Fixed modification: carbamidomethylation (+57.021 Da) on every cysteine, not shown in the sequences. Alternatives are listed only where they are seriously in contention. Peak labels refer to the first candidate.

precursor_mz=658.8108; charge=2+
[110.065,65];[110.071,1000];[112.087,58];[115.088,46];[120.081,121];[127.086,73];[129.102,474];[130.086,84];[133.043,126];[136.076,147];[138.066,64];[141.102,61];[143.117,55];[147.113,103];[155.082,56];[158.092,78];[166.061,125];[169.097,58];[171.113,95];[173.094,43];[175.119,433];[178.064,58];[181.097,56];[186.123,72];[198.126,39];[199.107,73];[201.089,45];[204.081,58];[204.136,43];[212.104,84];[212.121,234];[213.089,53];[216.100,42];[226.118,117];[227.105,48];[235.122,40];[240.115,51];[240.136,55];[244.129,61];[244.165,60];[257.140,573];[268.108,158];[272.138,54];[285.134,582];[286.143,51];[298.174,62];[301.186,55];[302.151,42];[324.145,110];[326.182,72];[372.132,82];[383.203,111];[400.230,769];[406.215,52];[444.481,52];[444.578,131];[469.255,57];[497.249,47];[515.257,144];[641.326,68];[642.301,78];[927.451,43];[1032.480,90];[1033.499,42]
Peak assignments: 110.071 -> Imm-H, 112.087 -> Imm-R-NH3, 120.081 -> Imm-F, 127.086 -> GP-CO internal, 141.102 -> PA-CO internal, 143.117 -> AV-CO internal, 155.082 -> GP internal, 158.092 -> y1-NH3, 169.097 -> PA internal, 171.113 -> AV internal, 173.094 -> TA internal, 175.119 -> y1, 226.118 -> GPA internal, 257.140 -> a2, 285.134 -> b2, 302.151 -> AVM internal, 326.182 -> y3-NH3, 383.203 -> y4-NH3, 400.230 -> y4, 515.257 -> y5, 1032.480 -> y10
Call: HFTAVMDN[Deamidated]GPAR
Posterior probability: 60%
Observed mass: 1315.607 Da

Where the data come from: Organisms in this study: Rattus norvegicus and Clonorchis sinensis. Protease used: trypsin. Mass spectrometer: LTQ Orbitrap Elite.